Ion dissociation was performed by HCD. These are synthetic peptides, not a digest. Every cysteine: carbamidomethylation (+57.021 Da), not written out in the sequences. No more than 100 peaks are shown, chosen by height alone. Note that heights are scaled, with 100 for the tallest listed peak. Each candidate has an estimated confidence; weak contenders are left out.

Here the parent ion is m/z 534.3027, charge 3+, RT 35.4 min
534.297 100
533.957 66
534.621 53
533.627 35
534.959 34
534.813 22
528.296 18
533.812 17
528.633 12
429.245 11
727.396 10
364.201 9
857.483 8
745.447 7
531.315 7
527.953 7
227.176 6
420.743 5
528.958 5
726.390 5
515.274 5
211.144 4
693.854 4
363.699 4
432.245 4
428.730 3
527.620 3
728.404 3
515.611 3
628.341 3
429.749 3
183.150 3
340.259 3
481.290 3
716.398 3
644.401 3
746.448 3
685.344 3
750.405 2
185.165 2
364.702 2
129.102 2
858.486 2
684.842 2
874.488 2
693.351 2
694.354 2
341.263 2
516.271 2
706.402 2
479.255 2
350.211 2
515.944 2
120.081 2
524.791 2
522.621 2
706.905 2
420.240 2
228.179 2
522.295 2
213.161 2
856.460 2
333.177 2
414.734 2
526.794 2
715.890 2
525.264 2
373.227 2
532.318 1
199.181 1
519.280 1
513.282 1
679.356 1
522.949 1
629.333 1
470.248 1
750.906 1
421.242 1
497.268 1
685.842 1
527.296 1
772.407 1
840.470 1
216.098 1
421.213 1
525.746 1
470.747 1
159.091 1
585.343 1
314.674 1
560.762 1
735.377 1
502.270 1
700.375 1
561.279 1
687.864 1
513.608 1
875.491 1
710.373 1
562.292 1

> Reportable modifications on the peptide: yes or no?
Modifications to report: none.

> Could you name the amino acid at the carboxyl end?
That is lysine (K).

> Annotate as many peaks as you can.
p-H2O^3 at 528.296, p-H2O^3 M+1 at 528.633, y7 at 745.447, y5 at 531.315, y4 at 432.245, b8^2 at 428.730, b6 at 628.341, y6 at 644.401, y7 M+1 at 746.448, y1-H2O at 129.102, y8 at 874.488, b9^2 at 479.255, b8 at 856.460, y3 at 333.177, b10-H2O^2 at 526.794, y7^2 at 373.227, y5 M+1 at 532.318, b9-H2O^2 at 470.248, b5-NH3 at 497.268, b10-H2O^2 M+1 at 527.296, b2 at 216.098, b9-H2O^2 M+1 at 470.747, b6^2 at 314.674, y8 M+1 at 875.491

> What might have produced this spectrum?
SQKGLNVETLVVADK [0.99]

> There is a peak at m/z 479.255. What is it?
For m/z 479.255, the assignment is b9^2: the first 9 residues (SQKGLNVET), charge 2+.

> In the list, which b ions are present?
b2, b6, b8 and b9.

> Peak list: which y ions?
y3, y4, y5, y6, y7 and y8.